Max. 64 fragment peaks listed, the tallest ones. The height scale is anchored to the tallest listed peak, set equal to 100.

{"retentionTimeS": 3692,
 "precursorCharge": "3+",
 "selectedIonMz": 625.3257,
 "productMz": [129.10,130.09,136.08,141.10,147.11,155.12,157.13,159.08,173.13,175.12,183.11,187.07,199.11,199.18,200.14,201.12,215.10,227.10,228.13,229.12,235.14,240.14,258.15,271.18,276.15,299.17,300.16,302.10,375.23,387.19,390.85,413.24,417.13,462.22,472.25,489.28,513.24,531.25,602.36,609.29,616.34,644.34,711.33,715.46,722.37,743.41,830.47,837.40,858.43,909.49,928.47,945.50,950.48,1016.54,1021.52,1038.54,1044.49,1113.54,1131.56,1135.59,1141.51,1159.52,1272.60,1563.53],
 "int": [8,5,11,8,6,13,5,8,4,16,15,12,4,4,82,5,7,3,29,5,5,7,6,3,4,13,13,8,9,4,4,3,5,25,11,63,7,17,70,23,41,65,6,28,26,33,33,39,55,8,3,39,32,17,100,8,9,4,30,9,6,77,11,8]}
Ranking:
- SREGTIVDADDLINSLR (almost certain, 99%)
Modified residues: none; Formula: C77H132N24O30; Calculated monoisotopic mass: 1872.9541 Da; Error: +0.6 ppm; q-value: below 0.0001; Measured neutral mass: 1872.955 Da
Assigned peaks:
  159.08 internal-GT
  173.13 internal-SL-CO
  175.12 y_1
  183.11 internal-SL-H2O
  187.07 internal-EG
  200.14 internal-IN-CO
  201.12 internal-SL
  215.10 internal-VD
  228.13 internal-IN
  229.12 internal-DL
  271.18 y_2-NH3
  302.10 internal-DAD
  375.23 y_3
  417.13 internal-DADD
  472.25 y_4-NH3
  489.28 y_4
  513.24 b_5-H2O
  531.25 b_5
  602.36 y_5
  616.34 a_6
  644.34 b_6
  743.41 b_7
  830.47 y_7
  858.43 b_8
  928.47 y_8-NH3
  945.50 y_8
  1016.54 y_9
  1044.49 b_10
  1131.56 y_10
  1141.51 b_11-H2O
  1159.52 b_11
  1272.60 b_12

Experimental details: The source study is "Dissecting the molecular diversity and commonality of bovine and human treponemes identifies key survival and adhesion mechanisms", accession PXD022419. Cleavage enzyme: trypsin. Run on Q Exactive.